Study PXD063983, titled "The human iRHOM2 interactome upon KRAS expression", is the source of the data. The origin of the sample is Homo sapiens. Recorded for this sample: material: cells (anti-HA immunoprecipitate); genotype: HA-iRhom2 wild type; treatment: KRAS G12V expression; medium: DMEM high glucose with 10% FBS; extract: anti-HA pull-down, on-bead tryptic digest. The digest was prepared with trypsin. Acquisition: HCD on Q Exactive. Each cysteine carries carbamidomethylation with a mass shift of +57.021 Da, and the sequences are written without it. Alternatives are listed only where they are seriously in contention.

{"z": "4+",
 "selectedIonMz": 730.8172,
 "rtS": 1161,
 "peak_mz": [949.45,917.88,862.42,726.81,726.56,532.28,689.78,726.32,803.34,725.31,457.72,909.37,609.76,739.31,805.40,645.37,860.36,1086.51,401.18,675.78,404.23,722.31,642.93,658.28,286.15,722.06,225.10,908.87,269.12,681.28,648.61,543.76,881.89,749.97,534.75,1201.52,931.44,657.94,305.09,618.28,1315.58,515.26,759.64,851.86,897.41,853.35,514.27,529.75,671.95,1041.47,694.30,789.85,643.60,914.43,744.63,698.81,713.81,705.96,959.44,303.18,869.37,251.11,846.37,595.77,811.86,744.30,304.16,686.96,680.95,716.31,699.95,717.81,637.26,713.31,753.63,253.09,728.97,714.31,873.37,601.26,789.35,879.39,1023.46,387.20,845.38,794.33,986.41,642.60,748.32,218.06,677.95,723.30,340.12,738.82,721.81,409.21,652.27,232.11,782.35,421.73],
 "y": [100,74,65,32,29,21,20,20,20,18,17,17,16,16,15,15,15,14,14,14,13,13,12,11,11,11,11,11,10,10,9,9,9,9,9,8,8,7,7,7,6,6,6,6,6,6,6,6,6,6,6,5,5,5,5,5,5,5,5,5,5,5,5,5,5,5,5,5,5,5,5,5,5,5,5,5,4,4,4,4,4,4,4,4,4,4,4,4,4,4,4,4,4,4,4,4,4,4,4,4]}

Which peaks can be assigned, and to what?
303.18 is y2+, 404.23 is y3+, 532.28 is y4+, 645.37 is y5+, 805.40 is y6+, 862.42 is y7+, 949.45 is y8+, 1086.51 is y9+, 543.76 is y9++, 1315.58 is y11+, 286.15 is b2+, 401.18 is b3+, 514.27 is b4+, 914.43 is b7+, 457.72 is b7++, 529.75 is b9++, 609.76 is b10++, 689.78 is b11++, 739.31 is b12++, 803.34 is b13++, 860.36 is b14++, 917.88 is b15++, 986.41 is b16++, 657.94 is b16+++, 686.96 is b17+++, 705.96 is b18+++, 387.20 is y3-NH3+, 515.26 is y4-NH3+, 931.44 is y8-H2O+, 534.75 is y9-H2O++, 713.31 is y12-H2O++, 713.81 is y12-NH3++, 269.12 is b2-NH3+, 897.41 is b7-NH3+, 1041.47 is b9-NH3+, 794.33 is b13-H2O++, 908.87 is b15-H2O++, 909.37 is b15-NH3++, 726.32 is parent-H2O++++, 726.56 is parent-NH3++++, 218.06 is int. GC, 225.10 is int. HS, 253.09 is int. DH, 305.09 is int. SGC, 340.12 is int. DHS, 658.28 is b16+++ isotope, 726.81 is parent-NH3++++ isotope

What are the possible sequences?
ERDLERDSGCCVQNDHSGCIQTQR
Match probability: 98%

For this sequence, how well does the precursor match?
m/z (calc) = 730.8174; error = -0.3 ppm.

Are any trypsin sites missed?
n = 2; after R2 and R6.

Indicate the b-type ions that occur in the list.
b2, b3, b4, b7, b9, b10, b11, b12, b13, b14, b15, b16, b17 and b18.